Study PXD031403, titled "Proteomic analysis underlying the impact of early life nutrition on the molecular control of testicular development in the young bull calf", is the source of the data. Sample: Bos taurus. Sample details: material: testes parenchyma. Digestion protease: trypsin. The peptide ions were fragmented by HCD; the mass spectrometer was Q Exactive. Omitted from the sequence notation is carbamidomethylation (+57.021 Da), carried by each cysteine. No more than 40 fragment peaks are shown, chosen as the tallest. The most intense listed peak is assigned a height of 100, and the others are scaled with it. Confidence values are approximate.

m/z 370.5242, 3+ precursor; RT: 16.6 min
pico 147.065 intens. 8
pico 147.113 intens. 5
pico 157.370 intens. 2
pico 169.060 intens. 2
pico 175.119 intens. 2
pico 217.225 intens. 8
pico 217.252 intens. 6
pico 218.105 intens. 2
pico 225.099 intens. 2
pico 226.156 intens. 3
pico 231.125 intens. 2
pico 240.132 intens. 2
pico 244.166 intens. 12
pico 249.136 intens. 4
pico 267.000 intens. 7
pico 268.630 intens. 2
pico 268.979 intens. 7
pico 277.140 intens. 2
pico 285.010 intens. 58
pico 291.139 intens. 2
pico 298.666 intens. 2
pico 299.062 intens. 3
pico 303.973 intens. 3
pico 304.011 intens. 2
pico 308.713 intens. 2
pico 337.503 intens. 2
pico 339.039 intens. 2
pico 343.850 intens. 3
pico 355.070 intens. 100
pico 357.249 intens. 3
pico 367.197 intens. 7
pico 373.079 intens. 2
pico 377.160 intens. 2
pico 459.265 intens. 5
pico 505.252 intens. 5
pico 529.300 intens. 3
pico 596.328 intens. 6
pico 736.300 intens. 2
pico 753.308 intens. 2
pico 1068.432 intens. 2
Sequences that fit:
  KHEGEGDLPK 90%
Modified residues: none | Formula: C47H76N14O17 | Theoretical neutral mass: 1108.5513 Da | Cleavages seen: 4 of 9 | From protein: PWWP domain containing 3B (PWWP3B, E1BJ16) | Protein positions: 136-145 | Observed mass: 1108.551 Da
Peak annotations: 147.113 -> y1+ | 244.166 -> y2+ | 357.249 -> y3+ | 529.300 -> y5+ | 291.139 -> b5++ | 753.308 -> b7+ | 377.160 -> b7++ | 226.156 -> y2-H2O+ | 249.136 -> b2-NH3+ | 218.105 -> b4-NH3++ | 736.300 -> b7-NH3+